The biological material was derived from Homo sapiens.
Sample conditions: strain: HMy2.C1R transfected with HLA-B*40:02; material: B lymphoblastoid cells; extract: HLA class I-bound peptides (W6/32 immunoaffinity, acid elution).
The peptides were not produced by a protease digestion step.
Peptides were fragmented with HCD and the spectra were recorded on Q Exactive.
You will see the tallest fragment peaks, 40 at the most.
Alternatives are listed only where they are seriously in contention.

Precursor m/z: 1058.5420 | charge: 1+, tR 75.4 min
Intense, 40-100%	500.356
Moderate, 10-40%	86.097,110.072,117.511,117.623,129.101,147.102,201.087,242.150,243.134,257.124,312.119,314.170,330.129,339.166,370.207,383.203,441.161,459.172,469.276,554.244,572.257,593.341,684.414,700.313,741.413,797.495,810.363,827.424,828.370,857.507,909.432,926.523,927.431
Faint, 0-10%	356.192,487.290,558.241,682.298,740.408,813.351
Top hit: EEAELQQVL (prob. 99%)
Modifications: none
Chemical formula: C45H75N11O18
Calculated monoisotopic mass: 1057.5292 Da
Precursor error: +5.3 ppm
Intensity explained: 35%
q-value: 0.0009
Source protein: Ankyrin repeat domain-containing protein 13A (ANKRD13A, Q8IZ07)
Species: Homo sapiens
Residues whose order the peaks leave open: E1-A3, V8-L9
Fragment annotation: 441.161 is b4-H2O, 828.370 is b7, 469.276 is y4-H2O, 700.313 is b6, 572.257 is b5, 459.172 is b4, 86.097 is imm(L/I), 554.244 is b5-H2O, 370.207 is internal LQQ, 810.363 is b7-H2O, 909.432 is b8-H2O, 330.129 is b3, 487.290 is y4, 682.298 is b6-H2O, 356.192 is internal QQV
Probably mixed in: AEIEDIRVL [z=1] - 201.087 is b2, 314.170 is b3, 500.356 is y4, 558.241 is b5, 827.424 is b7, 857.507 is y7